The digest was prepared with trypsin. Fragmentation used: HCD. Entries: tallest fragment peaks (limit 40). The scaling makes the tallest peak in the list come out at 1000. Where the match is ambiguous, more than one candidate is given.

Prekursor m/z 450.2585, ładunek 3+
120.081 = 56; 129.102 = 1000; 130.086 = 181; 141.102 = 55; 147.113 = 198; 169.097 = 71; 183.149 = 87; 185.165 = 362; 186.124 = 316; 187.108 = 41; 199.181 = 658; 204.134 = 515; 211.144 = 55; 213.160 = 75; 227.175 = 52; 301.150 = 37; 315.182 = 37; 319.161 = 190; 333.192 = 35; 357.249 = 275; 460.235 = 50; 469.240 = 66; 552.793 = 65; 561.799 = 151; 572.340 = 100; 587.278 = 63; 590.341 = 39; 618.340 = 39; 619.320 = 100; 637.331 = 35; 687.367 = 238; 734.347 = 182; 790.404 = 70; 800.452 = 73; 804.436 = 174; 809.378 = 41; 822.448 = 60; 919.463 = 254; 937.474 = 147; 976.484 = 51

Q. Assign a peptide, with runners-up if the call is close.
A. LIGKFTRVDN(deam)GK (prob. 0.99)

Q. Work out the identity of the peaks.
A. y1 147.113, y2 204.134, y3 319.161, y7 790.404, y8 937.474, y8^2 469.240, y10^2 561.799, y11^2 618.340, b2 227.175, y1-H2O 129.102, y1-NH3 130.086, y2-H2O 186.124, y2-NH3 187.108, y3-H2O 301.150, y8-H2O 919.463, y8-H2O^2 460.235, y10-H2O^2 552.793, a2 199.181, internal-GKF 333.192, immonium F 120.081

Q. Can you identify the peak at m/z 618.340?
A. At m/z 618.340 the ion is y11^2, which denotes the last 11 residues (IGKFTRVDNGK), charge 2+.

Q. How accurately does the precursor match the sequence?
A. Computed m/z 450.2576, giving +1.9 ppm error.